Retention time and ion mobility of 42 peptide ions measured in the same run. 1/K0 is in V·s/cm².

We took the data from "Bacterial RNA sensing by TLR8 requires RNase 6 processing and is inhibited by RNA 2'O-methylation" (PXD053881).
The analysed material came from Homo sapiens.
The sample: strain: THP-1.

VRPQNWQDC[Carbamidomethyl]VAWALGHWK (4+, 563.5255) RT 79.2 min; 1/K0 = 0.820
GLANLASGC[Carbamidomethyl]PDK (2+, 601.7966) RT 27.4 min; 1/K0 = 0.918
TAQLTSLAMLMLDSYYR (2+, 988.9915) RT 92.2 min; 1/K0 = 1.162
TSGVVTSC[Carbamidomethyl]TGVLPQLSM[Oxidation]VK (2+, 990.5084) RT 65.1 min; 1/K0 = 1.157
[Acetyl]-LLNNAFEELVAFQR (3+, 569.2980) RT 93.1 min; 1/K0 = 0.850
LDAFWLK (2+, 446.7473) RT 69.1 min; 1/K0 = 0.781
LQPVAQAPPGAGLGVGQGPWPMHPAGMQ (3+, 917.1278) RT 77.4 min; 1/K0 = 0.982
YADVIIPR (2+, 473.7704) RT 40.0 min; 1/K0 = 0.804
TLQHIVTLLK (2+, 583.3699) RT 48.9 min; 1/K0 = 0.934
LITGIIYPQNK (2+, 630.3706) RT 52.5 min; 1/K0 = 0.934
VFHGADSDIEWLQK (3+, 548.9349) RT 53.8 min; 1/K0 = 0.789
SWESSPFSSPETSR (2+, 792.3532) RT 47.2 min; 1/K0 = 1.009
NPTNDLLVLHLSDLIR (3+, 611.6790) RT 85.9 min; 1/K0 = 0.901
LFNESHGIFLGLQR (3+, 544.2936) RT 66.4 min; 1/K0 = 0.808
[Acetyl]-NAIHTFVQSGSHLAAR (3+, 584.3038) RT 42.4 min; 1/K0 = 0.868
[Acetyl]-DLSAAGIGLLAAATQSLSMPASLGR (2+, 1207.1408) RT 95.3 min; 1/K0 = 1.485
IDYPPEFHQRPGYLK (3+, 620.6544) RT 43.9 min; 1/K0 = 0.861
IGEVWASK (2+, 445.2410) RT 26.9 min; 1/K0 = 0.794
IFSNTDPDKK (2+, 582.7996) RT 8.0 min; 1/K0 = 0.916
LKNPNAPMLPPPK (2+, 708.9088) RT 26.5 min; 1/K0 = 1.011
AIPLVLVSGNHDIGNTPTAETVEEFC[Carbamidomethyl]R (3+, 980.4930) RT 78.3 min; 1/K0 = 1.031
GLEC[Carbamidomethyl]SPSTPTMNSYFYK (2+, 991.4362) RT 61.0 min; 1/K0 = 1.128
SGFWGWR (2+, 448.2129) RT 60.9 min; 1/K0 = 0.740
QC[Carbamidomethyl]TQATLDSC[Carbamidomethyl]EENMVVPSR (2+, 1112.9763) RT 47.0 min; 1/K0 = 1.216
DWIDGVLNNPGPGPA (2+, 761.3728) RT 85.1 min; 1/K0 = 1.016
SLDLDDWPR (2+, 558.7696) RT 62.9 min; 1/K0 = 0.850
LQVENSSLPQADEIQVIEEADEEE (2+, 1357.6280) RT 82.6 min; 1/K0 = 1.354
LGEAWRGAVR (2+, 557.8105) RT 47.2 min; 1/K0 = 0.893
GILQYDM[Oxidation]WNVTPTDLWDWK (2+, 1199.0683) RT 91.1 min; 1/K0 = 1.279
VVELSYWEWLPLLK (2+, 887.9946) RT 94.2 min; 1/K0 = 1.096
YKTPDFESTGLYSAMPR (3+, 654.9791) RT 63.6 min; 1/K0 = 0.890
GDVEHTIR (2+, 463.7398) RT 7.0 min; 1/K0 = 0.792
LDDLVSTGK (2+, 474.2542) RT 22.0 min; 1/K0 = 0.806
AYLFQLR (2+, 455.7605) RT 58.4 min; 1/K0 = 0.817
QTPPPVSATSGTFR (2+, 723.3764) RT 30.7 min; 1/K0 = 0.975
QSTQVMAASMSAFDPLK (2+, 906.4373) RT 75.7 min; 1/K0 = 1.124
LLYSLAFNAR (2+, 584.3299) RT 66.4 min; 1/K0 = 0.900
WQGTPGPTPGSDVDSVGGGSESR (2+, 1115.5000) RT 40.2 min; 1/K0 = 1.175
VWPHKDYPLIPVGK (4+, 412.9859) RT 47.3 min; 1/K0 = 0.752
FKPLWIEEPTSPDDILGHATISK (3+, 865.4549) RT 77.4 min; 1/K0 = 0.968
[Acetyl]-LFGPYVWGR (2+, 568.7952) RT 88.2 min; 1/K0 = 0.879
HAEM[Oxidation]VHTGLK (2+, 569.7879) RT 4.2 min; 1/K0 = 0.901